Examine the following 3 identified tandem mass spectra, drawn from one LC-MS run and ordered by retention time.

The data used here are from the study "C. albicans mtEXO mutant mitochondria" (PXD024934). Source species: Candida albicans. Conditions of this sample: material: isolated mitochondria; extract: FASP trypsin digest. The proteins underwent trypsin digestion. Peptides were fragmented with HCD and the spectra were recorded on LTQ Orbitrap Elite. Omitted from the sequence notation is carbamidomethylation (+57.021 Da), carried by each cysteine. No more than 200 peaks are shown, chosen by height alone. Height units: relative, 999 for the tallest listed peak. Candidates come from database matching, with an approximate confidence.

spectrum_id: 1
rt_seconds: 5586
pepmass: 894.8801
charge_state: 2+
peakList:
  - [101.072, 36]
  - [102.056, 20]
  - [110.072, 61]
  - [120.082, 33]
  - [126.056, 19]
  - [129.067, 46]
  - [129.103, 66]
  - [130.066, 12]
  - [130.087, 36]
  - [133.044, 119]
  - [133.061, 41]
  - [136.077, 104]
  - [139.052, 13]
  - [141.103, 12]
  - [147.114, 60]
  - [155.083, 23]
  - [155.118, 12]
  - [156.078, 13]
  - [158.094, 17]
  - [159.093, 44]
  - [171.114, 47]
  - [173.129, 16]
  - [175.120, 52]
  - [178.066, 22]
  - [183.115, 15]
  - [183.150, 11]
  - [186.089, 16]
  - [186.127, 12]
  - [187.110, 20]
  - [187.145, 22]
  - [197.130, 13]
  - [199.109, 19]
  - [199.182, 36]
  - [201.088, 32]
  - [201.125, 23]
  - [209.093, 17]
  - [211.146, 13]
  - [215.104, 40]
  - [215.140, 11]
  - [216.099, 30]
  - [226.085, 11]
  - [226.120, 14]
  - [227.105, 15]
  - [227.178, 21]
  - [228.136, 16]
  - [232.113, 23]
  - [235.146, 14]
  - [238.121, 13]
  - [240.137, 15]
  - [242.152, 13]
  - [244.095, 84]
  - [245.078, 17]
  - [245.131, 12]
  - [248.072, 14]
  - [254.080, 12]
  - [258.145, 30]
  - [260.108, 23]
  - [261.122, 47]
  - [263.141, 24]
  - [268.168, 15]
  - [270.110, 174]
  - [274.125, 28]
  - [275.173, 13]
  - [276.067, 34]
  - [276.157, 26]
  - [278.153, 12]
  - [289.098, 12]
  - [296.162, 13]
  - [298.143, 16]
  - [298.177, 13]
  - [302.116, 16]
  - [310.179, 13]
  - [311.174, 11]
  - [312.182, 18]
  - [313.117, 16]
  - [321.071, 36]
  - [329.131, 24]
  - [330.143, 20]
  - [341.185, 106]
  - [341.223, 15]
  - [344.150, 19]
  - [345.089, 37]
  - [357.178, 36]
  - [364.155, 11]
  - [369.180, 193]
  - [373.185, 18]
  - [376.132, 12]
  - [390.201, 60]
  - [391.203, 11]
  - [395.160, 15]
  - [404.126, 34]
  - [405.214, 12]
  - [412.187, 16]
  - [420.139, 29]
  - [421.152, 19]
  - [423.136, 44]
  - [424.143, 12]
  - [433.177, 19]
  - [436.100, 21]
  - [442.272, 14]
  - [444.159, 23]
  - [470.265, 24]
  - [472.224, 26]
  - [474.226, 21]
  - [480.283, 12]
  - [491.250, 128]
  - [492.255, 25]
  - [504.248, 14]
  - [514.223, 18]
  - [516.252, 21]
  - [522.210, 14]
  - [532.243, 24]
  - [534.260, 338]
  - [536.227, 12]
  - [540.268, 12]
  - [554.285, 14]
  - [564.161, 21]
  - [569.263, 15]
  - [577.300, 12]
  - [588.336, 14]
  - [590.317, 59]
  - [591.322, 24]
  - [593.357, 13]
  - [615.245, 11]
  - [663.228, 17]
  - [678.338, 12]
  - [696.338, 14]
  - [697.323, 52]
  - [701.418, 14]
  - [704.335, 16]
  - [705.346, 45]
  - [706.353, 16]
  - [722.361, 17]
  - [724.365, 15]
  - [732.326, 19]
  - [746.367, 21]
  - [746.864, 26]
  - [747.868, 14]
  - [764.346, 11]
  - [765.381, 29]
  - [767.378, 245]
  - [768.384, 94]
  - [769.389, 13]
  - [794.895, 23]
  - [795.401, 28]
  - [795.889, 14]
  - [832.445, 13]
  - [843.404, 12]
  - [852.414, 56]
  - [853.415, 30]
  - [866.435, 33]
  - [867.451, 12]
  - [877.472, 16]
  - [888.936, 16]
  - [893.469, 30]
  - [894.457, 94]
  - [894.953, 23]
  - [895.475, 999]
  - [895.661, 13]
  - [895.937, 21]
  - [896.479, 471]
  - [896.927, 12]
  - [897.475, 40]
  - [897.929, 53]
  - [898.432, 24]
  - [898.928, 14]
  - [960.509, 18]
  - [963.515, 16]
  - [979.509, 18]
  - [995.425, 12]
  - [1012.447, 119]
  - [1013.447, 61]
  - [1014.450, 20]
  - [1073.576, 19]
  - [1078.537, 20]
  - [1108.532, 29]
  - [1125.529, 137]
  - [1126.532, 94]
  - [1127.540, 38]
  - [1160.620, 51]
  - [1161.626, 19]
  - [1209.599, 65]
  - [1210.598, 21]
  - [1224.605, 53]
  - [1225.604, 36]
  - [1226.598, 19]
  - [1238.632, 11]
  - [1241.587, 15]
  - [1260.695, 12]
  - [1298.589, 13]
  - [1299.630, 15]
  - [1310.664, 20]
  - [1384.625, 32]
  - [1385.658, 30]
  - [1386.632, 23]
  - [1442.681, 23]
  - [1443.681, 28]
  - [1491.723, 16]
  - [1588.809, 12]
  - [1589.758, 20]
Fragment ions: 101.07 [a2], 102.06 [imm E], 120.08 [imm F], 129.07 [b2], 129.10 [y1-H2O], 130.09 [y1-NH3], 133.04 [imm C(cam)], 147.11 [y1], 216.10 [a3], 226.09 [b3-H2O], 244.10 [b3], 258.15 [y2-H2O], 276.16 [y2], 376.13 [a4], 390.20 [y3], 391.20 [y3 M+1], 404.13 [b4], 420.14 [int(CCV)], 423.14 [int(CFD)], 424.14 [int(CFD) M+1], 436.10 [int(DCC)], 474.23 [y4-NH3], 491.25 [y4], 492.26 [y4 M+1], 564.16 [b5], 590.32 [y5], 591.32 [y5 M+1], 663.23 [b6], 705.35 [y6], 706.35 [y6 M+1], 852.41 [y7], 853.42 [y7 M+1], 995.43 [y8-NH3], 1012.45 [y8], 1013.45 [y8 M+1], 1014.45 [y8 M+2], 1125.53 [y9], 1126.53 [y9 M+1], 1127.54 [y9 M+2], 1224.61 [y10], 1225.60 [y10 M+1], 1226.60 [y10 M+2], 1384.63 [y11]
Best candidate: GADCCVLCFDVTNEK with an M+1 precursor (very strong, 99%)
Protein: Rab family GTPase (YPT72, A0A1D8PHR9)
Observed mass: 1787.746 Da (M+1 peak)

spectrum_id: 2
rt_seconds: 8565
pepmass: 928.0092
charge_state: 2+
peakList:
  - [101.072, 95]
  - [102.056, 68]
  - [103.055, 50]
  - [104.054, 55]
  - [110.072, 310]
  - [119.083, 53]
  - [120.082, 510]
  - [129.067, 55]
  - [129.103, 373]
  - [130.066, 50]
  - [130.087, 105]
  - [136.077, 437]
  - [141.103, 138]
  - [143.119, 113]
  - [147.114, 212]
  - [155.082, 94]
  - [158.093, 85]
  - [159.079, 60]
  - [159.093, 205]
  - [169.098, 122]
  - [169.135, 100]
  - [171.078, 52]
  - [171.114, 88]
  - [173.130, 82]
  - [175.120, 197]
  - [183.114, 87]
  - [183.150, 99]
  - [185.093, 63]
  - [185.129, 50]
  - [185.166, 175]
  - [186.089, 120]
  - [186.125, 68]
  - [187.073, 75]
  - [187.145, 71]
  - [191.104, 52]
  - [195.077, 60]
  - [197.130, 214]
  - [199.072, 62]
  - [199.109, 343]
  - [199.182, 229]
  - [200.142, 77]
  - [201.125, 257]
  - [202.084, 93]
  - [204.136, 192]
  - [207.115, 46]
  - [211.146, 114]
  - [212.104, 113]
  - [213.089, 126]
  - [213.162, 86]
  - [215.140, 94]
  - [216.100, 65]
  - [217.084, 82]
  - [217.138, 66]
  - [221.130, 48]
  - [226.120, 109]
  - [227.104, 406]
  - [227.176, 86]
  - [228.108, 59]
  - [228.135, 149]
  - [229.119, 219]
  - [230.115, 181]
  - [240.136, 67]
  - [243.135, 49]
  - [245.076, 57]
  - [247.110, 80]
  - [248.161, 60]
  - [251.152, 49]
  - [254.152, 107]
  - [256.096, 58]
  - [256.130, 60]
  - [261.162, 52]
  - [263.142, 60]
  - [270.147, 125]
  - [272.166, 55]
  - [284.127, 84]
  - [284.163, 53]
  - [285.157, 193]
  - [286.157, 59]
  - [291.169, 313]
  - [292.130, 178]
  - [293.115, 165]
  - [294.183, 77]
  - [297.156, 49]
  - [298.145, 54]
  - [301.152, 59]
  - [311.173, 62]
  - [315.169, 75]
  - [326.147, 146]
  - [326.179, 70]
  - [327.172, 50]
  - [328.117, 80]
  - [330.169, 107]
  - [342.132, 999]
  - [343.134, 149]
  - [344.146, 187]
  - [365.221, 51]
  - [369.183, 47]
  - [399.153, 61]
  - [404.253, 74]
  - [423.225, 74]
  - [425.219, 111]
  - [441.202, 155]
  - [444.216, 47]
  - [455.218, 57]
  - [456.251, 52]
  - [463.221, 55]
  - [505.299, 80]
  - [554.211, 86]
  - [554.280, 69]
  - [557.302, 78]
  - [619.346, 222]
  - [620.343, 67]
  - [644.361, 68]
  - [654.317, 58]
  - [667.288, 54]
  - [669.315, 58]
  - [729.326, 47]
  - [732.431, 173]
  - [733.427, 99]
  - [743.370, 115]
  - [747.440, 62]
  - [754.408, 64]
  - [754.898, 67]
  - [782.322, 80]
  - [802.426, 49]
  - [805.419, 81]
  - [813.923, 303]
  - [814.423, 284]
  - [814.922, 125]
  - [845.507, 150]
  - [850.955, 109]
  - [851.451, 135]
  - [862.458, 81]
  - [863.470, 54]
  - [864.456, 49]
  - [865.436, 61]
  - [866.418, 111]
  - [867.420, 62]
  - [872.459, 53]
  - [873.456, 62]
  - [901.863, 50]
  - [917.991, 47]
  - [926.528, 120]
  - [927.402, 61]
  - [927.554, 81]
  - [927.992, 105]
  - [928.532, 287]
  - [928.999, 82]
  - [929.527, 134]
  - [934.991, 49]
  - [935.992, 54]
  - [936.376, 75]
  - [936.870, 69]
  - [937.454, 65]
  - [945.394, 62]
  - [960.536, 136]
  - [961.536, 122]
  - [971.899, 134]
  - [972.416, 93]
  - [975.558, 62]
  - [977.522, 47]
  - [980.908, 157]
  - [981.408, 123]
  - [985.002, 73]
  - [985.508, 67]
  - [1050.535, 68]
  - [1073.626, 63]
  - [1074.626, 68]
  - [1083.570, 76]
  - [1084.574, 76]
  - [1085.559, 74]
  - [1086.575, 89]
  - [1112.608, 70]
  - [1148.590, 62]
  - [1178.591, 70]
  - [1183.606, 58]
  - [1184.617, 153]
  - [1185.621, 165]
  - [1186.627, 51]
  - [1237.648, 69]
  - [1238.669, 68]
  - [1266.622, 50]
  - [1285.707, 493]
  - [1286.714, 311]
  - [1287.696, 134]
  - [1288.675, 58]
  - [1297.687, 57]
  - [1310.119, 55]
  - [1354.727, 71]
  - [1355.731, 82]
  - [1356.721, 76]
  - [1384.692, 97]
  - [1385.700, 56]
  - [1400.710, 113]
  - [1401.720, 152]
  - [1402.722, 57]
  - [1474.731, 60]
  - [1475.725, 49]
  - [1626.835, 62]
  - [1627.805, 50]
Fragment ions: 102.06 [imm E], 129.10 [y1-H2O], 130.09 [y1-NH3], 147.11 [y1], 186.13 [y2-H2O], 199.18 [a2], 204.14 [y2], 227.18 [b2], 291.17 [y3], 404.25 [y4], 505.30 [y5], 619.35 [y6], 732.43 [y7], 805.42 [y15-NH3 2+], 813.92 [y15 2+], 814.42 [y15 2+ M+1], 814.92 [y15 2+ M+2], 845.51 [y8], 917.99 [precursor-H2O 2+], 960.54 [y9], 961.54 [y9 M+1], 1073.63 [y10], 1074.63 [y10 M+1], 1285.71 [y12], 1286.71 [y12 M+1], 1626.84 [y15]
Best candidate: LLPEDPDLDIINTLSGK with an M+2 precursor (very strong, 99%)
Protein: DUF155 domain-containing protein (CAALFM_C301190CA, A0A1D8PJ57)
Observed mass: 1854.004 Da (M+2 peak)

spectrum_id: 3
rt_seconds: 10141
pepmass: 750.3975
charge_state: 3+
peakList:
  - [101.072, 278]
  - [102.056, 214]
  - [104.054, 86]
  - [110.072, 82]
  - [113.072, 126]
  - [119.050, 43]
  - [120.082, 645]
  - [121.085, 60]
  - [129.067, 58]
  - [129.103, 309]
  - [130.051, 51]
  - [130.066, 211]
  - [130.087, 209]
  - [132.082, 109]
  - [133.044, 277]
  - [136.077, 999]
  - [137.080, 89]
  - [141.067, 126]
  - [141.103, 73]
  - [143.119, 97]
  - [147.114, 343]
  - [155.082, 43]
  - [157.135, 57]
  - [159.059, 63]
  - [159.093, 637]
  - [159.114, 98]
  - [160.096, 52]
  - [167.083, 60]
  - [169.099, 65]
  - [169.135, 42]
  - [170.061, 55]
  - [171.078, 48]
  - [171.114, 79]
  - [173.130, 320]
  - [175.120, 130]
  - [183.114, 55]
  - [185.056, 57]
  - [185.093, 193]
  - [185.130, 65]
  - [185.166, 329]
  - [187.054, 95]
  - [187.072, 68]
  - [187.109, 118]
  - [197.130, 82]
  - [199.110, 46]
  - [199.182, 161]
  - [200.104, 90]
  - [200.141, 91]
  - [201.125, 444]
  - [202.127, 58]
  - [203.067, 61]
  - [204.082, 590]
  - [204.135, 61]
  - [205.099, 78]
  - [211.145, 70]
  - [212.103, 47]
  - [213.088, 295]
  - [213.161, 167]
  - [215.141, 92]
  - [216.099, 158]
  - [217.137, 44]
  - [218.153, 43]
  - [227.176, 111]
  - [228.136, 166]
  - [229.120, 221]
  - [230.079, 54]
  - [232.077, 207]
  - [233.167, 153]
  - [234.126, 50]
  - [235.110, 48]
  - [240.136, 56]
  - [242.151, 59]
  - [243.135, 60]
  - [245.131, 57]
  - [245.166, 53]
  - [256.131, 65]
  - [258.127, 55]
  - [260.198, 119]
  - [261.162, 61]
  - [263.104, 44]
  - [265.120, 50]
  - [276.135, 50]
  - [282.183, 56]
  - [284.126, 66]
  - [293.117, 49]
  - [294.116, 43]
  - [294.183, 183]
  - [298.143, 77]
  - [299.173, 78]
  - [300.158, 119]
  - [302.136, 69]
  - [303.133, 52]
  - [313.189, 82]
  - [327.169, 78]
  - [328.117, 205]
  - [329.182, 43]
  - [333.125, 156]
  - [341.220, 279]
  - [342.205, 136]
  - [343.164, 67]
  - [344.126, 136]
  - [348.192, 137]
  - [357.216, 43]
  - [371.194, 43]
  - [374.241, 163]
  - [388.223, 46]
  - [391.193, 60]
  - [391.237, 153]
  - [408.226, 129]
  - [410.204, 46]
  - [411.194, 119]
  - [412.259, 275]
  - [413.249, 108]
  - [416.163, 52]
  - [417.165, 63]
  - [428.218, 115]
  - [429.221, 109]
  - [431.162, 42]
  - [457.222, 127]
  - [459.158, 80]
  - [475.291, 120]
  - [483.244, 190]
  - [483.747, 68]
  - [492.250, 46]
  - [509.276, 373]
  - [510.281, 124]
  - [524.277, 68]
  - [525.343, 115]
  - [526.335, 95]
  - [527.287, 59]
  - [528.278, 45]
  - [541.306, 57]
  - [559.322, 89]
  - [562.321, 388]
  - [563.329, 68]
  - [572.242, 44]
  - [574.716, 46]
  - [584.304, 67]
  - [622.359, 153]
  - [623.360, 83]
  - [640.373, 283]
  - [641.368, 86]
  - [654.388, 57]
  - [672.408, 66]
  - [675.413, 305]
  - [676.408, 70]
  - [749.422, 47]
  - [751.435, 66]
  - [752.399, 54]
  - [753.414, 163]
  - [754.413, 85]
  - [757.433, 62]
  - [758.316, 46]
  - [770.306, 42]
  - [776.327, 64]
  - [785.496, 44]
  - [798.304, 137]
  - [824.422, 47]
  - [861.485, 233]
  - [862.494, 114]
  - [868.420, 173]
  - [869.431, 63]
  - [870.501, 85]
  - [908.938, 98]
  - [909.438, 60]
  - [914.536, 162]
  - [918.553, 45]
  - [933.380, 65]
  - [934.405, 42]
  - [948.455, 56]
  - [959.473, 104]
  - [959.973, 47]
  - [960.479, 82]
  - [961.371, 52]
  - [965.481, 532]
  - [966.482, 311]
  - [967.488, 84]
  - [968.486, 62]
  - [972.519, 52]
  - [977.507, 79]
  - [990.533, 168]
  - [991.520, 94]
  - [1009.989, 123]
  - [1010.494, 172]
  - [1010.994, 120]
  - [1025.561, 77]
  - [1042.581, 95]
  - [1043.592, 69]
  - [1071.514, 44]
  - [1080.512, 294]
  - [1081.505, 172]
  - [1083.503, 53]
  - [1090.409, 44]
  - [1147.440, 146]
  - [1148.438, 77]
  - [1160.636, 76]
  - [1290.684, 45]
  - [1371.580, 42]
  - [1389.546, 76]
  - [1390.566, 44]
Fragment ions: 101.07 [imm Q], 104.05 [imm M], 120.08 [imm F], 121.09 [imm F M+1], 129.10 [y1-H2O], 130.09 [y1-NH3], 147.11 [y1], 185.17 [a2], 213.16 [b2], 284.13 [int(DSV-H2O)], 294.18 [y2], 299.17 [int(VQA)], 300.16 [int(AID)], 302.14 [int(DSV)], 313.19 [int(QAI)], 328.12 [int(DPD)], 329.18 [int(ITN)], 341.22 [b3], 342.21 [int(IDL)], 408.23 [y3], 412.26 [b4], 417.17 [int(DSVD)], 428.22 [int(QAID)], 459.16 [int(DPDM)], 483.24 [y8 2+], 483.75 [y8 2+ M+1], 492.25 [y4-NH3], 509.28 [y4], 510.28 [y4 M+1], 525.34 [b5], 622.36 [y5], 623.36 [y5 M+1], 640.37 [b6], 948.46 [y8-NH3], 965.48 [y8], 966.48 [y8 M+1], 967.49 [y8 M+2], 968.49 [y8 M+3], 1080.51 [y9]
Best candidate: IVQAIDLLDSVDPDMITNFK with an M+2 precursor (very strong, 99%)
Protein: Tip20p (TIP20, A0A1D8PP62)
Observed mass: 2248.171 Da (M+2 peak)